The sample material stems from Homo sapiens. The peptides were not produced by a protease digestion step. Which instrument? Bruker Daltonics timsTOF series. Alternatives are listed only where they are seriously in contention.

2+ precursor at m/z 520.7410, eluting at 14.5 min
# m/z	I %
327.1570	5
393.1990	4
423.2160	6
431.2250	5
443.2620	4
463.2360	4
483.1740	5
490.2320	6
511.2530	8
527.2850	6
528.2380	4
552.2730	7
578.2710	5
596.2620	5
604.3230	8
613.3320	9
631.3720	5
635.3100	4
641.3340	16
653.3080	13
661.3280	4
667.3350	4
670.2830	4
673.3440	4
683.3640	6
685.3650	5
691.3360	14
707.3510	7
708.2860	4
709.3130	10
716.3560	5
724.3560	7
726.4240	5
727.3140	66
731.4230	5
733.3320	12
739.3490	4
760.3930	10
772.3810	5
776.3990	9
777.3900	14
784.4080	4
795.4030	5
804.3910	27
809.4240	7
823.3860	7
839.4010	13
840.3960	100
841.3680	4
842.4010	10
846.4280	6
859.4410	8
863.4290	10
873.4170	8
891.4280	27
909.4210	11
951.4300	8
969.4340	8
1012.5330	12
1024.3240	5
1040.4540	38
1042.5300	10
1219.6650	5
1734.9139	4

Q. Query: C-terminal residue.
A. M, methionine.

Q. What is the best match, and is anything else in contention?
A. AEIGRNYSM (prob. 0.99)

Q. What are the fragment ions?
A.
ion	m/z
y7	840.3960
y6	727.3140
b8	891.4280
b7	804.3910
b6	641.3340
a8	863.4290
y6-H2O	709.3130
a6	613.3320
a7	776.3990
b8-H2O	873.4170
y8-H2O	951.4300
y8	969.4340
y7-NH3	823.3860
b5	527.2850
y5	670.2830

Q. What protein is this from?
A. E3 SUMO-protein ligase PIAS1 (PIAS1, O75925), residues 272 to 280.

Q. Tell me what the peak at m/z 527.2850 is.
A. The ion b5 accounts for m/z 527.2850: the first 5 residues (AEIGR), charge 1+.

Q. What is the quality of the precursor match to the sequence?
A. We calculate m/z 520.7451, so the error is -7.9 ppm.